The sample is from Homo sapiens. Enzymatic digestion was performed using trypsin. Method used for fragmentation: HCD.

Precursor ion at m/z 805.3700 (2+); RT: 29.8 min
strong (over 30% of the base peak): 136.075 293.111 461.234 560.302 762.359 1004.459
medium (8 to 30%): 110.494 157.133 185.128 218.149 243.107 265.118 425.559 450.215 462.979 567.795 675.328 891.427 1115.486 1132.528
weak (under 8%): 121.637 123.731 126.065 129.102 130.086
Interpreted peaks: {"218.149": "y(2)", "461.234": "y(4)", "560.302": "y(5)", "675.328": "y(6)", "762.359": "y(7)", "1004.459": "y(9)", "1132.528": "y(10)", "185.128": "b(2)", "129.102": "y(1)-18", "130.086": "y(1)-17", "1115.486": "y(10)-17", "157.133": "a(2)", "243.107": "int. QN", "265.118": "int. YE-28", "293.111": "int. YE", "136.075": "imm Y"}
Suggested sequence: ALYEQNQSDVNEAK selected as M+1
Assignment confidence: very likely, 90%
Calculated mass: 1607.7427 Da | Protein match: DNA replication complex GINS protein PSF1 (GINS1, Q14691) | Residues: 38-51 | Organism: Homo sapiens | Precursor neutral mass: 1608.725 Da (M+1 peak)